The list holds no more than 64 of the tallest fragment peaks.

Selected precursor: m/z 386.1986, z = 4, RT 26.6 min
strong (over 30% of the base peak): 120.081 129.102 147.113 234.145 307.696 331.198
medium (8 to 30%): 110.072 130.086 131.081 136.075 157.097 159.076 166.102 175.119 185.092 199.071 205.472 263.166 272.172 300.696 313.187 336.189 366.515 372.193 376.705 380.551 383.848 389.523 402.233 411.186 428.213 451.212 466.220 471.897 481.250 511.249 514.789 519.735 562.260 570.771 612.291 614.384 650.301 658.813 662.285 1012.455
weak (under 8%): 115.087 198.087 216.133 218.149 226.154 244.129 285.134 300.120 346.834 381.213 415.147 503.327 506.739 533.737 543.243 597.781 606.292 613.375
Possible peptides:
1. KPSDDKHFGQAPSK (high, 99%)
PTMs: none; Elemental formula: C67H104N20O22; Calculated mass: 1540.7634 Da; Explained intensity: 57%; Protein's organism: Homo sapiens
Peak assignments: y1 at 147.113 | y2 at 234.145 | y3 at 331.198 | y3^2 at 166.102 | y4 at 402.233 | y10^3 at 372.193 | y12^2 at 658.813 | y13^3 at 471.897 | b2 at 226.154 | b3 at 313.187 | b3^2 at 157.097 | b4 at 428.213 | b5 at 543.243 | b9^2 at 506.739 | b10^2 at 570.771 | b11^2 at 606.292 | y1-H2O at 129.102 | y1-NH3 at 130.086 | y2-H2O at 216.133 | y12-NH3^2 at 650.301 | b4-NH3 at 411.186 | b10-NH3^2 at 562.260 | b11-NH3^2 at 597.781 | internal-PS at 185.092 | internal-DK at 244.129 | internal-HF at 285.134 | internal-PSD at 300.120 | internal-PSDD at 415.147 | Imm-H at 110.072 | Imm-F at 120.081

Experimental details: The sample originates from Homo sapiens. Sample conditions: material: anti-Flag immunoprecipitate from whole-cell lysate; extract: Flag affinity pull-down, SDS-PAGE gel bands. Protease: trypsin. Recorded with HCD fragmentation (instrument: Q Exactive HF).